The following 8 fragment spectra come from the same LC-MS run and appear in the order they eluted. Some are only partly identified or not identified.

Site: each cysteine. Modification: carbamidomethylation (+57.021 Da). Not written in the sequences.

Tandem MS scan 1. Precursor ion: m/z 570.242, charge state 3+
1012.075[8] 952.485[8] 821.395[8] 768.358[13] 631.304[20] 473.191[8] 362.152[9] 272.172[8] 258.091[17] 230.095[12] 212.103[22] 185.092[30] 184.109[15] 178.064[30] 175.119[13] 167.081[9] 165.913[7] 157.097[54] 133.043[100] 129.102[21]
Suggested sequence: SPCQPNPCHGAAPCR (strong)
Formula: C67H105N25O22S3
Order not shown by the fragments: S1-P2, C3-C8, G10-C14
Fragment assignments:
133.043 Imm-C(cam)
157.097 a2
185.092 b2
631.304 y6
768.358 y7
175.119 y1
167.081 b2-H2O

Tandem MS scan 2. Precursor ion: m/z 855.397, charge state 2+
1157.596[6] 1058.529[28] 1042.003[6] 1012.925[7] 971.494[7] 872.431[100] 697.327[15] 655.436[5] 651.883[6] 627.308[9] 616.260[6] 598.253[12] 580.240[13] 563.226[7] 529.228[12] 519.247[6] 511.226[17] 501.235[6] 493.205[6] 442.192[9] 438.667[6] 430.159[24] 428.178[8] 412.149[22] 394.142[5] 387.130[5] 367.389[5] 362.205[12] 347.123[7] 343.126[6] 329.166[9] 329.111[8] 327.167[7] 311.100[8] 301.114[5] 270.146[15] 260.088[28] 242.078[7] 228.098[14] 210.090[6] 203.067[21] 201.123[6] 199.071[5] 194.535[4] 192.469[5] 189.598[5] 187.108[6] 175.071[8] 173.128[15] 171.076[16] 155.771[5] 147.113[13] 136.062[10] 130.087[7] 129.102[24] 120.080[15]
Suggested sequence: no confident match

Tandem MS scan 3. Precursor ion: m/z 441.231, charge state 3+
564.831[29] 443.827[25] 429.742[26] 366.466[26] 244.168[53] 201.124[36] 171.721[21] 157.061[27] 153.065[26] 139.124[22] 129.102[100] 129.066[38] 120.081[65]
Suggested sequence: KEEKPAEEHPK (weak)
Fragment assignments:
129.102 y1-H2O
244.168 y2

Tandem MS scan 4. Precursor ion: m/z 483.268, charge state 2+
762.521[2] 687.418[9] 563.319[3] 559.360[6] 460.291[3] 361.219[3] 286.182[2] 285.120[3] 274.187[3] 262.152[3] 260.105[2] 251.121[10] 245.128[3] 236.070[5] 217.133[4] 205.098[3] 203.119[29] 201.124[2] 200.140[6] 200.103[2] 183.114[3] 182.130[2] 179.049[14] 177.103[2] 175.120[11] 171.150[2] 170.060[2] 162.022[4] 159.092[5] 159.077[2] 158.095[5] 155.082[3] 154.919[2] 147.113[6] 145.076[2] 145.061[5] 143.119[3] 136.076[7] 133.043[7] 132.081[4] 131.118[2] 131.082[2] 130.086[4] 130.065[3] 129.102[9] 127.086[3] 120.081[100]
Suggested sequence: FMQVVVSR (strong)
Formula: C43H72N12O11S
Order not shown by the fragments: F1-M2
Fragment assignments:
120.081 Imm-F
175.120 y1
251.121 a2
687.418 y6
559.360 y5
158.095 y1-NH3
245.128 y2-NH3
460.291 y4
361.219 y3
262.152 y2
260.105 int. MQ

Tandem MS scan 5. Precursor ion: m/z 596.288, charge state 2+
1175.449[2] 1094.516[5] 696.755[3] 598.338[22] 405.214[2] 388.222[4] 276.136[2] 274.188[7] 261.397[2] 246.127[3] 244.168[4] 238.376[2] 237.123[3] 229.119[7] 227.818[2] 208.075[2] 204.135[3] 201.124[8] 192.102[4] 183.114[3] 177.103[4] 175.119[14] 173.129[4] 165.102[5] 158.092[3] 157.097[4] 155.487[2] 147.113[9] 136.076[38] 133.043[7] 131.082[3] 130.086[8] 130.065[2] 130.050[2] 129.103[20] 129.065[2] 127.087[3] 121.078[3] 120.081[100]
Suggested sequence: unidentified

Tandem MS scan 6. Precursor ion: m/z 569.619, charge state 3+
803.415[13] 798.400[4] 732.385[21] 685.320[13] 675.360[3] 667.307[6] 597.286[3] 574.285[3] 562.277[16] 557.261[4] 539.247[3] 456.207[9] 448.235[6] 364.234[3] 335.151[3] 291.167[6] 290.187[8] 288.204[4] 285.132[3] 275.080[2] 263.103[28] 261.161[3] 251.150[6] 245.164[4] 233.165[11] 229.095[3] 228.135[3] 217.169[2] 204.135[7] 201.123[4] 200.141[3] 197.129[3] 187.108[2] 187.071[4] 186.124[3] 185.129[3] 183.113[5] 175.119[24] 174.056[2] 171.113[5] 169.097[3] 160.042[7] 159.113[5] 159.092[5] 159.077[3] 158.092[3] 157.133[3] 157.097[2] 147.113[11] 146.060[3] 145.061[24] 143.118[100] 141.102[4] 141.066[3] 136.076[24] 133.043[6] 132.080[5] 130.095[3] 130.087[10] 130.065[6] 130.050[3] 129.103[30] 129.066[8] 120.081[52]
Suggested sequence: unknown

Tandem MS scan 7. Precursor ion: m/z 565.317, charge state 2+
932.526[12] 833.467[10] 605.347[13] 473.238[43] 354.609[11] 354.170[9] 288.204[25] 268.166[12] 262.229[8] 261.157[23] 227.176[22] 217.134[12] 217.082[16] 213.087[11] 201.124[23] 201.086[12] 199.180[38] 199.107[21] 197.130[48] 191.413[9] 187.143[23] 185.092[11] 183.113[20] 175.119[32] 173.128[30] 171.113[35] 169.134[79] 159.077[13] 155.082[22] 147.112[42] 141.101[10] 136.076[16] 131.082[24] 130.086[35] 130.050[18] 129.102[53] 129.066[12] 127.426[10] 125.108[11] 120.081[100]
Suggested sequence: unidentified

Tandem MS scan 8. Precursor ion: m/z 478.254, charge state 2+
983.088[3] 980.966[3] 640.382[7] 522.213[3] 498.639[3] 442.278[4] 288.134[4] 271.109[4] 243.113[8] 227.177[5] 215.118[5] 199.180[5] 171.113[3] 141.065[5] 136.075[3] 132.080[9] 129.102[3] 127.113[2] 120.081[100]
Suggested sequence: no peptide assigned

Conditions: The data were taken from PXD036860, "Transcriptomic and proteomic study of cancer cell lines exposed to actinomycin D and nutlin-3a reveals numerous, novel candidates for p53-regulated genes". The sample was sourced from Homo sapiens. The study searches for new candidate p53-regulated genes using cancer cell lines exposed to p53-activating agents. For proteomics, A549 cells were left untreated or treated with actinomycin D plus nutlin-3a, and both cell lysates and conditioned serum-free medium (secretome) were analysed by label-free LC-MS/MS in triplicate. Cell lysates (NP-40 buffer) or concentrated serum-free medium; TCA/acetone precipitation, RapiGest, reduction/alkylation, Trypsin/LysC digestion, C18 StageTip cleanup; label-free nano-LC-MS/MS on Q Exactive. Conditions of this sample: strain: A549; time: 48 h; medium: DMEM + 10% FBS 24 h, then serum-free DMEM 24 h. Digest: trypsin. The peptide ions were fragmented by HCD; the mass spectrometer was Q Exactive.